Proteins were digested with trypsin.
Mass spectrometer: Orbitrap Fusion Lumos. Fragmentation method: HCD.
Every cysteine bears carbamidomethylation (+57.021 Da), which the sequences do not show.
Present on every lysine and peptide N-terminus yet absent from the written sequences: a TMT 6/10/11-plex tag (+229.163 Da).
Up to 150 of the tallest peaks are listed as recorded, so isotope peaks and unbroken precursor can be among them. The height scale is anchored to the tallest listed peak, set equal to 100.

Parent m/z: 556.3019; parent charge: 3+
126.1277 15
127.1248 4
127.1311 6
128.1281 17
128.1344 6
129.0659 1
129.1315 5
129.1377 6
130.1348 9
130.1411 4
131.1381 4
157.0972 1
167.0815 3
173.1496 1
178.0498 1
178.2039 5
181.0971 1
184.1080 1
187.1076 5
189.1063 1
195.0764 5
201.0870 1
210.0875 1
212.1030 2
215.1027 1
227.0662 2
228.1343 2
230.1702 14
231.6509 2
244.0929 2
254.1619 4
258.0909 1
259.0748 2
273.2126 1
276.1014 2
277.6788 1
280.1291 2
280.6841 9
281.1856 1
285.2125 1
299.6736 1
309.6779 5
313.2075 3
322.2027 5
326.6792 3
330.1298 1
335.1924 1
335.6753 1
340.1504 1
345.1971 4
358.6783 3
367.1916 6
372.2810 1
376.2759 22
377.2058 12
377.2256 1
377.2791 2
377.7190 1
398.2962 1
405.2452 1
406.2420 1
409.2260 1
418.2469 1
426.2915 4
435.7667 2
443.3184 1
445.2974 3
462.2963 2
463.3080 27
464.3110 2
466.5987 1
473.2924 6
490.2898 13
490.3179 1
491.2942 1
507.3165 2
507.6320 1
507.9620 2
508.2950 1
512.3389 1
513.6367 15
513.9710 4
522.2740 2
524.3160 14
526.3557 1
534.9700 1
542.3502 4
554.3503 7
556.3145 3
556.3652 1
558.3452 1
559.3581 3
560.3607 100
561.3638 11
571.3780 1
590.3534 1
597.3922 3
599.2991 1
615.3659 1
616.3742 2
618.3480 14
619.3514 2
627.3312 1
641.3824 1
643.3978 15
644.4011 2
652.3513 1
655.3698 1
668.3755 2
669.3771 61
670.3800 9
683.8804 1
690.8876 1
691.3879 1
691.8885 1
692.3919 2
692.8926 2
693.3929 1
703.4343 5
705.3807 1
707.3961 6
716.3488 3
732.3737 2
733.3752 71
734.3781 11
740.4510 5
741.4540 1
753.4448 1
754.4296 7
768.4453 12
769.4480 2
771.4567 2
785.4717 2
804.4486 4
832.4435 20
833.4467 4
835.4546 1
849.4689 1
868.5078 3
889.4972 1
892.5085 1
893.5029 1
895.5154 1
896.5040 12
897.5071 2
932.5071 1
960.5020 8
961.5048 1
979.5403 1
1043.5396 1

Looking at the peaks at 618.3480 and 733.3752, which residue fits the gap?
The observed gap, 115.0272, agrees with the residue mass of aspartate (D), 115.0269.

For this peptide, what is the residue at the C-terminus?
K (lysine).

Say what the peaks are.
reporter ion 126.1277
reporter ion 127.1248
reporter ion 127.1311
reporter ion 128.1281
reporter ion 128.1344
reporter ion 129.1315
reporter ion 129.1377
reporter ion 130.1348
reporter ion 130.1411
reporter ion 131.1381
int. DV-CO 187.1076
int. DV 215.1027
int. VQ 228.1343
intact tag 230.1702
int. QD 244.0929
int. QM(+15.99) 276.1014
y3++ 280.6841
y3++ isotope 281.1856
y4-H2O++ 345.1971
y1+ 376.2759
b1+ 377.2058
y1+ isotope 377.2791
y5-H2O++ 409.2260
b2-CH4SO+ 426.2915
y2-H2O+ 445.2974
a2+ 462.2963
y2+ 463.3080
y2+ isotope 464.3110
b2+ 490.2898
b2+ isotope 491.2942
precursor-CH4SO+++ 534.9700
y3-H2O+ 542.3502
b3-CH4SO+ 554.3503
y3+ 560.3607
y3+ isotope 561.3638
a3+ 590.3534
b3+ 618.3480
b3+ isotope 619.3514
y4-CH4SO+ 643.3978
y4-CH4SO+ isotope 644.4011
b4-CH4SO+ 669.3771
b4-CH4SO+ isotope 670.3800
a4+ 705.3807
y4+ 707.3961
b4-NH3+ 716.3488
b4+ 733.3752
b4+ isotope 734.3781
b5-CH4SO+ 768.4453
b5-CH4SO+ isotope 769.4480
y5-CH4SO+ 771.4567
a5+ 804.4486
b5+ 832.4435
b5+ isotope 833.4467
y5+ 835.4546
b6-CH4SO+ 896.5040
b6-CH4SO+ isotope 897.5071
a6+ 932.5071
b6+ 960.5020
b6+ isotope 961.5048
b7-CH4SO+ 1043.5396

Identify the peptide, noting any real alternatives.
M(+15.99)LQDVQM(+15.99)PSK
Certainty: very high

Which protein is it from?
Dipeptidyl peptidase 4 (Dpp4, P28843), residues 497 to 506.